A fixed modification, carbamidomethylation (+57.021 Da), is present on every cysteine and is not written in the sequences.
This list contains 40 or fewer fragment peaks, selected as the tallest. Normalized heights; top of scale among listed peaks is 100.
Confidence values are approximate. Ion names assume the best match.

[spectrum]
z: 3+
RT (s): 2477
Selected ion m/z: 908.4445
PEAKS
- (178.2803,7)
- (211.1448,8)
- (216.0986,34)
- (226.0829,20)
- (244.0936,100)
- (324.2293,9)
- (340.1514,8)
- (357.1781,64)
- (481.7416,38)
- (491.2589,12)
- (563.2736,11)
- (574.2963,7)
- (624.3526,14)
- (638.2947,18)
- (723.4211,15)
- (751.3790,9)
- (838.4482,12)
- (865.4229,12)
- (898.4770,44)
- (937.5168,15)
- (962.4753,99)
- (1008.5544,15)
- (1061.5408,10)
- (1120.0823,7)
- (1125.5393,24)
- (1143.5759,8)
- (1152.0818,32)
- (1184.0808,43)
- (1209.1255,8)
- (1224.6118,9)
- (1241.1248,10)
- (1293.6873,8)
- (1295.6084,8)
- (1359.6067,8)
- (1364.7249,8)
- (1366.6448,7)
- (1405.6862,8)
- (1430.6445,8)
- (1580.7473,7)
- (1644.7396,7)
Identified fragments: 491.2589 (y4) | 638.2947 (y5 +M(+15.99)) | 751.3790 (y6 +I) | 865.4229 (y7 +N) | 962.4753 (y8 +P) | 481.7416 (y8²⁺) | 1125.5393 (y9 +Y) | 563.2736 (y9²⁺) | 1359.6067 (y11 +SM(+15.99)) | 1430.6445 (y12 +A) | 1644.7396 (y14 +DV) | 1184.0808 (y20²⁺) | 244.0936 (b2 +NE) | 357.1781 (b3 +L) | 1293.6873 (b11) | 1364.7249 (b12 +A) | 574.2963 (y5-CH4SO) | 898.4770 (y8-CH4SO) | 1061.5408 (y9-CH4SO) | 1295.6084 (y11-CH4SO) | 1366.6448 (y12-CH4SO) | 1580.7473 (y14-CH4SO) | 1152.0818 (y20-CH4SO²⁺) | 226.0829 (b2-H2O) | 340.1514 (b3-NH3) | 216.0986 (a2) | 211.1448 (LP internal) | 324.2293 (LPL internal) | 624.3526 (PLIYH internal) | 723.4211 (PLIYHV internal)
Ranked matches:
  NELPLIYHVDVASM(+15.99)YPNIM(+15.99)TTNR (0.99)
Modifications: oxidation on M14 and oxidation on M19 | Monoisotopic mass: 2722.3095 Da | Error: +0.8 ppm | Explained intensity: 88% | Backbone bonds with an ion: 11 of 22 | Measured neutral mass: 2722.312 Da

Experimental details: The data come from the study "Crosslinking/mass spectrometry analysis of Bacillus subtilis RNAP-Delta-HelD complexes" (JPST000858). Crosslinking mass spectrometry was used to probe how binding of the delta subunit and HelD reshapes Bacillus subtilis RNA polymerase. RNAP purified from a helD/rpoE deletion strain was assembled alone, with delta, with HelD, or with both. Each complex was crosslinked with sulfo-SDA and analysed unfractionated and as size-exclusion fractions enriched for crosslinked peptides. Experimental condition: organism: Bacillus subtilis; material: purified RNA polymerase complex; genotype: RNAP from helD and rpoE (delta) deletion strain; treatment: HelD added; extract: SEC-enriched crosslinked peptides; fraction: SEC fraction 6. Digested with trypsin. Instrument of acquisition: Orbitrap Fusion Lumos.